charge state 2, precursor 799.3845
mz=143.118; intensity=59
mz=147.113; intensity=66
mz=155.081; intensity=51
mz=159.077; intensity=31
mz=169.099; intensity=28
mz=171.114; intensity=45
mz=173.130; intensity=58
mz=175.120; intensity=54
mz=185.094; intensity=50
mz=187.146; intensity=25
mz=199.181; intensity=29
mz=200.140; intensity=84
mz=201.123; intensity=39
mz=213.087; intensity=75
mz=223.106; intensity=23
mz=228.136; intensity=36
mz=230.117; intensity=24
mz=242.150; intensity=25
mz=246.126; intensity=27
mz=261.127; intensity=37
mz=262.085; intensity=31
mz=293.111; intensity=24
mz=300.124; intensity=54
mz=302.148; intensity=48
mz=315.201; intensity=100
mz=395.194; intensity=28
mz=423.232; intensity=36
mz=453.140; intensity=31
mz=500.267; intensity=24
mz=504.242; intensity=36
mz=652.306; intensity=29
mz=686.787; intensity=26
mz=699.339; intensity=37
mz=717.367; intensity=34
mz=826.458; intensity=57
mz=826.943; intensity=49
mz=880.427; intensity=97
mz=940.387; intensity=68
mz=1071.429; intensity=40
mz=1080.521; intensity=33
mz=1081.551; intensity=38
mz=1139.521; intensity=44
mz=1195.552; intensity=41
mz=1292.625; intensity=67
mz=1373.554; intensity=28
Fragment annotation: 147.113 y1, 159.077 b2, 200.140 y2-18, 201.123 y2-17, 315.201 y3, 699.339 y6-18, 717.367 y6, 880.427 y7, 1080.521 y9, 1195.552 y10, 1292.625 y11
Shortlist: {"SAFPDSLYEC(+57.02)LPAK": 0.99}
Theoretical neutral mass: 1596.7494 Da | Precursor error: +3.2 ppm | Cleavages seen: 8 of 13 | Protein: A-kinase anchor protein 3 (AKAP3, O75969) | Position in protein: 708-721 | Organism: Homo sapiens | Observed mass: 1596.754 Da | Order not shown by the fragments: S1-A2, S6-L7, E9-L11, P12-A13

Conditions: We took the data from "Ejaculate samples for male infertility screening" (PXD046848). The sample was sourced from Homo sapiens. Protease: trypsin. MS used: Q Exactive HF.